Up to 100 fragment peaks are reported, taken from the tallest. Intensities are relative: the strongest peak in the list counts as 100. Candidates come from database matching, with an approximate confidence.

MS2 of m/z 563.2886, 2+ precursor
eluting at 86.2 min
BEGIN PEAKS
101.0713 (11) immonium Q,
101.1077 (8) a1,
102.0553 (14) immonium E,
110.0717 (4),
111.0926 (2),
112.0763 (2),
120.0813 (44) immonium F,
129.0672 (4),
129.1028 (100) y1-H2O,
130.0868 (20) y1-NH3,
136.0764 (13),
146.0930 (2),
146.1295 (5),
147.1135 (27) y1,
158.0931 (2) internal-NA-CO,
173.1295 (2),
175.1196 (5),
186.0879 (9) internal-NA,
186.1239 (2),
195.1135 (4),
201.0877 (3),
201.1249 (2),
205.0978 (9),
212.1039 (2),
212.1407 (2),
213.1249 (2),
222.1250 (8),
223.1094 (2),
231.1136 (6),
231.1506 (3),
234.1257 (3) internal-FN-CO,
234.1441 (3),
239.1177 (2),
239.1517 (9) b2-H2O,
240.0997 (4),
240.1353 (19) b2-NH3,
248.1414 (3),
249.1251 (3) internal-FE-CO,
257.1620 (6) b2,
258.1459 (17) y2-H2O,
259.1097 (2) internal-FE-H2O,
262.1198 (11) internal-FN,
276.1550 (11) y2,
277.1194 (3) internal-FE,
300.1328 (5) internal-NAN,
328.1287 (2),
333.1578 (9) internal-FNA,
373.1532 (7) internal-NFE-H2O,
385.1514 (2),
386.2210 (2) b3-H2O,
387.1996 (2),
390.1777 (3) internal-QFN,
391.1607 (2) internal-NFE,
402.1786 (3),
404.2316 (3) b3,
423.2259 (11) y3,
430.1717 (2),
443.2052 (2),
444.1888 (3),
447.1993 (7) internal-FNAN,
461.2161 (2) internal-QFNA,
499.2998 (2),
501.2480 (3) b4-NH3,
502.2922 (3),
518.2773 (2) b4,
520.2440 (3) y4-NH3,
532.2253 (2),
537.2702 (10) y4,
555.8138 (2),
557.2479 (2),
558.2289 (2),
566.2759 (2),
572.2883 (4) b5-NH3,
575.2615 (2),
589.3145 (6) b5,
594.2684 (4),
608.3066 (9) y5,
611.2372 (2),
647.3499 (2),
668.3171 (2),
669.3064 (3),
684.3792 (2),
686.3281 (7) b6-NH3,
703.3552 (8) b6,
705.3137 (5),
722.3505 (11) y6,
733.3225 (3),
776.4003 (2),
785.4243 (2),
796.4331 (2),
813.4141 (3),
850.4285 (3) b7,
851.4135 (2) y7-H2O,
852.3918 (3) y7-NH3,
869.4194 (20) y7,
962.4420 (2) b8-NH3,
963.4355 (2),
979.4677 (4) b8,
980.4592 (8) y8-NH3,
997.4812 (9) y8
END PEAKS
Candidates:
#1 KQFNANFEK | 99%
Backbone bonds with an ion: 8 of 8
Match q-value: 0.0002
Measured neutral mass: 1124.563 Da
Order not fixed by the main ion series: none

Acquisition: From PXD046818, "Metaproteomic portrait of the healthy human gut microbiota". Fecal samples from existing datasets; LC-MS/MS data-dependent label-free acquisition on Orbitrap instruments, no subcellular or offline peptide fractionation; preparation per original studies. The protein sample was treated with trypsin for digestion. Instrument: orbitrap, HCD.